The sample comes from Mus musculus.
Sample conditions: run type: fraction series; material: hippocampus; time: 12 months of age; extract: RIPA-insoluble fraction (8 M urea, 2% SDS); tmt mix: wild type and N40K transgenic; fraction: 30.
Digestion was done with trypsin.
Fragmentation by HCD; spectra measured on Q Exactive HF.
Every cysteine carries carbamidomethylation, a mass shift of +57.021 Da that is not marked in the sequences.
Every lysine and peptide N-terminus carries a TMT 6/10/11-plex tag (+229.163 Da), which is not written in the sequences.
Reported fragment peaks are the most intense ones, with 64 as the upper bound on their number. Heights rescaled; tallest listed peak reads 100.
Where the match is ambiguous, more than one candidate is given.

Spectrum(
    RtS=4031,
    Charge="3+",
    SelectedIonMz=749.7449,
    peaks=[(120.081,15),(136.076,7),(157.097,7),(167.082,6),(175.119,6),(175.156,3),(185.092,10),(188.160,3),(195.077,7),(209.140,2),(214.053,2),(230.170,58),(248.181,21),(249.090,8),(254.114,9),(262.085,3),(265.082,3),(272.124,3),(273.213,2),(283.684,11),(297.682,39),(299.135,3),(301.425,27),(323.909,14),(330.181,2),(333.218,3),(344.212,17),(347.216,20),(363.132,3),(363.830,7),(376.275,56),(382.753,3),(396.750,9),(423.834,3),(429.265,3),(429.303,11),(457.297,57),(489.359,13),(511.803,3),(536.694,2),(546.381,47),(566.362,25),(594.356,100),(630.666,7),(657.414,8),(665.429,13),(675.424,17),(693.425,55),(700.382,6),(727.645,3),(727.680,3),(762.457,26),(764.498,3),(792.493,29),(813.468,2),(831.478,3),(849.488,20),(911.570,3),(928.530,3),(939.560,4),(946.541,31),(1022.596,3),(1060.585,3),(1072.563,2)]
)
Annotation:
  376.28 y1
  489.36 y2
  546.38 y3
  675.42 y4
  762.46 y5
  849.49 y6
  946.54 y7
  1060.59 y8
  344.21 b1
  457.30 b2
  594.36 b3
  297.68 b3++
  693.43 b4
  347.22 b4++
  792.49 b5
  396.75 b5++
  939.56 b6
  657.41 y4-H2O
  831.48 y6-H2O
  928.53 y7-H2O
  1022.60 b7-H2O
  511.80 b7-H2O++
  429.30 a2
  566.36 a3
  665.43 a4
  764.50 a5
  911.57 a6
  157.10 internal PS-CO
  167.08 internal PS-H2O
  185.09 internal PS
  249.09 internal TM[+15.9949]
  254.11 internal PSS-H2O
  262.09 internal M[+15.9949]N
  272.12 internal PSS
  299.14 internal NPS
  363.13 internal TM[+15.9949]N
  120.08 immonium F
  230.17 cleaved tag
Hits: {"NLHVVFTM[+15.9949]NPSSEGLK": 0.99}
PTMs: oxidation on M8
Molecular formula: C94[13C]8H165N23[15N]2O29S
Intensity explained: 83%
Bond coverage: 14 of 15
Protein: Cytoplasmic dynein 1 heavy chain 1 (Dync1h1, Q9JHU4)
Residues: 3059-3074
Organism: Mus musculus
Observed mass: 2246.213 Da
Order not shown by the fragments: T7-M8